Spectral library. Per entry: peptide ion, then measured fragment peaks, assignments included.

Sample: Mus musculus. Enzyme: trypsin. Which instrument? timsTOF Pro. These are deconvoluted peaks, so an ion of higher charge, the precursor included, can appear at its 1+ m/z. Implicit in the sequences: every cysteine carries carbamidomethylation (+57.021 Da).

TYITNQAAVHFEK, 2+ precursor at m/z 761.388
(1521.765;100) precursor+
(1257.651;40) y11+
(730.394;18) y6+
(348.157;18)
(1144.574;17) y10+
(659.346;16) y5+
(572.789;15) y10++
(379.205;14) internal AAVH
(479.252;14) b4+
(237.122;12) a2+
(234.251;11)
(560.279;11) y4+
(378.199;10) b3+
(657.346;10)
(1106.138;10)
(423.225;10) y3+
(1505.752;9)
(277.151;9)
(871.447;9)
(754.367;9)
(257.139;9)
(525.757;8)
(350.175;8)
(679.280;8)
(265.118;8) b2+
(702.303;8)
(456.743;7)
(1246.616;7) b11+
(1207.582;7)
(458.218;7)
(609.837;7)
(925.852;7)
(617.806;7)
(498.270;7)
(387.150;7)
(929.477;7) y8+
(308.130;6)
(378.221;6)
(772.389;6)
(688.366;6)
(702.345;6) y12-NH3++
(437.222;6)
(792.373;6) b7+
(486.230;6)
(1099.560;6) b10+
(776.363;6)
(585.307;6)
(557.221;6)
(801.418;6) y7+
(659.318;6)
(740.387;6)
(694.352;5)
(710.862;5) y12++
(1042.505;5)
(991.482;5)
(828.805;5)
(867.419;5)
(975.219;5)
(1012.859;5)
(914.466;5)
(749.350;5)
(621.310;5)
(526.273;5)
(397.208;4)
Posterior probability: 0.99